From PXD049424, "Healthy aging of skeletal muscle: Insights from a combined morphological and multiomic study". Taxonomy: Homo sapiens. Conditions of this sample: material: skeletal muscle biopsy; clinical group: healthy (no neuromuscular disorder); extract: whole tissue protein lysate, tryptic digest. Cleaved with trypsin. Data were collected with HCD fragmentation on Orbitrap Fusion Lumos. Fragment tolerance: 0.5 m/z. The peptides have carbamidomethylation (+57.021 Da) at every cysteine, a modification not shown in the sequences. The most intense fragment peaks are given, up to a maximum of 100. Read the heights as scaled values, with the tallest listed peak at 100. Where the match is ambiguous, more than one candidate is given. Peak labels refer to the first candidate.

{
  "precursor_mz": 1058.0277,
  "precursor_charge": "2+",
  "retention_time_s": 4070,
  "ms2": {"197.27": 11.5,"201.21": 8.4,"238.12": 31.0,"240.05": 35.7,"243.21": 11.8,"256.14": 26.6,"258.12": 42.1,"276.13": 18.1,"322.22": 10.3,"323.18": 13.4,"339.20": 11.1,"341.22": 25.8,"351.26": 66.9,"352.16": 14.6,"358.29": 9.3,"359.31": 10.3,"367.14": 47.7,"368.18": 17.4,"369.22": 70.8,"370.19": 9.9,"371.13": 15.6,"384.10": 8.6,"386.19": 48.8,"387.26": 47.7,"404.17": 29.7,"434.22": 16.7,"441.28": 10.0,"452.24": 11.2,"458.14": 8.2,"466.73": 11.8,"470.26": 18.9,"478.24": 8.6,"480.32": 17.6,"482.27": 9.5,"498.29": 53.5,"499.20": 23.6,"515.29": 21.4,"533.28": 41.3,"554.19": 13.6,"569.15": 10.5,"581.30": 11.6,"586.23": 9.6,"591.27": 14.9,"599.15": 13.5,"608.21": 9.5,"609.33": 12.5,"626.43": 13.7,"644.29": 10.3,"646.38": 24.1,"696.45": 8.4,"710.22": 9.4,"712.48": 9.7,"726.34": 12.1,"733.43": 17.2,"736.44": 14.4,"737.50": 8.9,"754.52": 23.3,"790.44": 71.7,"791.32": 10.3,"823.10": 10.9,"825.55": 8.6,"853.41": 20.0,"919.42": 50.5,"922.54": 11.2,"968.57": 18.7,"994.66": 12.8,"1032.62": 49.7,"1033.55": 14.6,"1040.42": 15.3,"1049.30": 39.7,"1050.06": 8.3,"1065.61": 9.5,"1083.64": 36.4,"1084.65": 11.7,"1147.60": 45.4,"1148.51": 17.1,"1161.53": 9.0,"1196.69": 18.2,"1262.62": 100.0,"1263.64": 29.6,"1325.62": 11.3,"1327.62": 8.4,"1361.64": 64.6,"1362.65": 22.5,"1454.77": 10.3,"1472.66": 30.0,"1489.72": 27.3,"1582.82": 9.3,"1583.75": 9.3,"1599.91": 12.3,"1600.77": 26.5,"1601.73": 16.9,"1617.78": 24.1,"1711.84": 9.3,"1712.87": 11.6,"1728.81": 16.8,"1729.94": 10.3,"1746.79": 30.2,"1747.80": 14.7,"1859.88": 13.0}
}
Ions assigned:
276.13 y2
404.17 y3
533.28 y4
646.38 y5
733.43 y6
790.44 y7
919.42 y8
1032.62 y9
1147.60 y10
1262.62 y11
1361.64 y12
1489.72 y13
1617.78 y14
1746.79 y15
1859.88 y16
994.66 y17^2+
256.14 b2
369.22 b3
498.29 b4
626.43 b5
754.52 b6
853.41 b7
968.57 b8
1083.64 b9
1196.69 b10
1325.62 b11
1582.82 b14
1711.84 b15
258.12 y2-H2O
386.19 y3-H2O
515.29 y4-H2O
1472.66 y13-NH3
1600.77 y14-NH3
1728.81 y15-H2O
238.12 b2-H2O
351.26 b3-H2O
480.32 b4-H2O
609.33 b5-NH3
736.44 b6-H2O
1065.61 b9-H2O
341.22 a3
470.26 a4
825.55 a7
726.34 a6 or b13-H2O^2+
1049.30 precursor-H2O^2+
370.19 b3 isotope
499.20 b4 isotope
737.50 b6-H2O isotope
791.32 y7 isotope
1033.55 y9 isotope
1084.65 b9 isotope
1148.51 y10 isotope
1263.64 y11 isotope
1362.65 y12 isotope
1583.75 b14 isotope
1601.73 y14-NH3 isotope
1712.87 b15 isotope
1729.94 y15-H2O isotope
1747.80 y15 isotope
Peptide: [Formyl]-VKLEQQVDDLEGSLEQEK (confidence 0.90)
PTMs: formylation on the N-terminus | Chemical formula: C89H147N23O36 | Error: +1.4 ppm | Bonds covered: 16 of 17 | Residues the ladder does not order: E17-K18